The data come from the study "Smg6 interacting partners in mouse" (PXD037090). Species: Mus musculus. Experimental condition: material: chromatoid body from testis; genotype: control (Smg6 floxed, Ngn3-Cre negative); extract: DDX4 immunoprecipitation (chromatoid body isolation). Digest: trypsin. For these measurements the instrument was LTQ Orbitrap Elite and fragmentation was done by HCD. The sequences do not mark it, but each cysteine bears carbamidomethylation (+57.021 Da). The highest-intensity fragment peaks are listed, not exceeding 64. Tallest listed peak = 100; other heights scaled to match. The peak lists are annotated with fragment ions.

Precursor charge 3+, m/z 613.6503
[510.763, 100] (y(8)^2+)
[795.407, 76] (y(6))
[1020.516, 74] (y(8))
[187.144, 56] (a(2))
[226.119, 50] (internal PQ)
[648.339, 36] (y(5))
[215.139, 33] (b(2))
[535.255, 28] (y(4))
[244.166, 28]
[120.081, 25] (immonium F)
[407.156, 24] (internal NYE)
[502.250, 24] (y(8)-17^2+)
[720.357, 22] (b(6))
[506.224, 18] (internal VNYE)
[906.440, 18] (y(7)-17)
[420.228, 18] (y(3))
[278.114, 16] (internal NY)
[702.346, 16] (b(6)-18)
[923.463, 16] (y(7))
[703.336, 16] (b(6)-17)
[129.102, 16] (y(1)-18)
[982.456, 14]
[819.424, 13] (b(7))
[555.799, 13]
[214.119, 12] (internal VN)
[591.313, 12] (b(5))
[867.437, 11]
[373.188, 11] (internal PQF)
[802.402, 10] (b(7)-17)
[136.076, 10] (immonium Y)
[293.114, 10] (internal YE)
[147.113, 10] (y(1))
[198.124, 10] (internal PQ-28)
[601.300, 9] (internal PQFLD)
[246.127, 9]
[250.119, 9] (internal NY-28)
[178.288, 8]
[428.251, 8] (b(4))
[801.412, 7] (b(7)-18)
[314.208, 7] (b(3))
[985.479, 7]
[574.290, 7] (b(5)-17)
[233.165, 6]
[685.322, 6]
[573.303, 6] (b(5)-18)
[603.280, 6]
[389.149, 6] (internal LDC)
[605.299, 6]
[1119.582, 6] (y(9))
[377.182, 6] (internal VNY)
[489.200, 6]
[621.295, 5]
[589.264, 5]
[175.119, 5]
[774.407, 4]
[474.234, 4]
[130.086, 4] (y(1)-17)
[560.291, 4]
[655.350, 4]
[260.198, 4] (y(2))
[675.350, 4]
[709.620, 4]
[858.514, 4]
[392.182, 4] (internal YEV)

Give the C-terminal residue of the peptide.
That is lysine (K).

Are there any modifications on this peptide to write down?
No, nothing to report.

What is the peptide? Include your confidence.
TLVNYEVPQFLDCLK, 0.99